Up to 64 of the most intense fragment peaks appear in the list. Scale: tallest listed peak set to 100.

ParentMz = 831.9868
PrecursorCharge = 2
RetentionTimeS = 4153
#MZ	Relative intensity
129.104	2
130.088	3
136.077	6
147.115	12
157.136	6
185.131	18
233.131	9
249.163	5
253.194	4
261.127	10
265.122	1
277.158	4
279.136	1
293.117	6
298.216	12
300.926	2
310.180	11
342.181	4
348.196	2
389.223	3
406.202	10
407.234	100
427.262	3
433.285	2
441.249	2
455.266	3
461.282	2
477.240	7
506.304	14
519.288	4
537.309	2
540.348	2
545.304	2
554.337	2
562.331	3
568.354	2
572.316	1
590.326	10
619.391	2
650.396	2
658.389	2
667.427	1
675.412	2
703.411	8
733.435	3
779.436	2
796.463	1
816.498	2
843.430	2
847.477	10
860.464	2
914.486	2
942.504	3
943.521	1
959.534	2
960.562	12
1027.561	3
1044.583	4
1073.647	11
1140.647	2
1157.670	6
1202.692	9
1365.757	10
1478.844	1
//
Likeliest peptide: LAIYELLNNLVPYK
Conf.: very high
Modifications: none
Elemental formula: C80H127N17O21
Monoisotopic mass: 1661.9392 Da
Precursor mass error: +11.9 ppm
Matched intensity: 90%
Backbone bonds with an ion: 12 of 13
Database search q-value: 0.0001
Fragment assignments: 129.10 y1-H2O; 130.09 y1-NH3; 136.08 immonium Y; 147.12 y1; 157.14 a2; 185.13 b2; 233.13 internal PY-CO; 249.16 internal IY-CO; 261.13 internal PY; 265.12 internal YE-CO; 277.16 internal IY; 293.12 internal YE; 298.22 b3; 310.18 y2; 342.18 internal LNN; 348.20 internal AIY; 389.22 y3-H2O; 406.20 internal IYE; 407.23 y3; 433.29 a4; 441.25 internal NNLV; 455.27 internal LLNN; 461.28 b4; 477.24 internal AIYE; 506.30 y4; 519.29 internal IYEL; 562.33 a5; 572.32 b5-H2O; 590.33 b5; 619.39 y5; 675.41 a6; 703.41 b6; 733.44 y6; 816.50 b7; 847.48 y7; 960.56 y8; 1027.56 b9-NH3; 1044.58 b9; 1073.65 y9; 1140.65 b10-NH3; 1157.67 b10; 1202.69 y10; 1365.76 y11; 1478.84 y12

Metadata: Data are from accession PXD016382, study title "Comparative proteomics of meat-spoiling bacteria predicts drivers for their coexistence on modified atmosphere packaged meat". The digestion used trypsin. Acquisition: HCD on Q Exactive HF-X.